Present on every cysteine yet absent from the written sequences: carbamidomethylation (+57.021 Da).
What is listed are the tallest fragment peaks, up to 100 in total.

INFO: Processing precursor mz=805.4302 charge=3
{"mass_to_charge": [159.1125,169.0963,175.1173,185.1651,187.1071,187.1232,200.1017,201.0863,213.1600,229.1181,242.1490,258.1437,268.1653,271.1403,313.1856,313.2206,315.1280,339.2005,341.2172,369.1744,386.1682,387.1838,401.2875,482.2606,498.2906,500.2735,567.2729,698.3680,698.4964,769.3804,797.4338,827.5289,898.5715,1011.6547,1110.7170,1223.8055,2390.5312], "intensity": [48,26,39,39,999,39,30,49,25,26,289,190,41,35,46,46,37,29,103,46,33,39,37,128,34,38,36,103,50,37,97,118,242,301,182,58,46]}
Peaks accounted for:
m/z 187.1071: y2+
m/z 258.1437: y3+
m/z 242.1490: b3+
m/z 341.2172: b4+
m/z 698.3680: b7+
m/z 797.4338: b8+
m/z 169.0963: y2-H2O+
m/z 369.1744: y4-NH3+
m/z 567.2729: b6-H2O+
m/z 313.2206: a4+
m/z 185.1651: int(LV-CO)
m/z 200.1017: int(QA)
m/z 213.1600: int(LV)
m/z 229.1181: int(VE)
m/z 271.1403: int(AQA)
m/z 313.1856: int(AIQ)
m/z 315.1280: int(QAD)
m/z 386.1682: int(QADA)
Best match: GALVEDIVYTIALTAIQADAQAPA
Probability correct: 0.90
Modified residues: none
Chemical formula: C108H176N26O36
Calculated mass: 2413.2741 Da
Explained intensity: 59%
Backbone bonds with an ion: 6 of 23
Protein: Phosphate acetyltransferase (pta, Q9I5A5)
Position in protein: 681-704
Protein's organism: Pseudomonas aeruginosa
Measured neutral mass: 2413.269 Da

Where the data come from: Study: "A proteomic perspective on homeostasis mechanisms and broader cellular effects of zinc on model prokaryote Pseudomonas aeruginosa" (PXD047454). The sample was obtained from Pseudomonas aeruginosa PAO1. Conditions of this sample: material: cells; medium: M9 minimal medium; time: 16 h (mid-log phase). Peptides were generated by digestion with trypsin. Instrument | Q Exactive.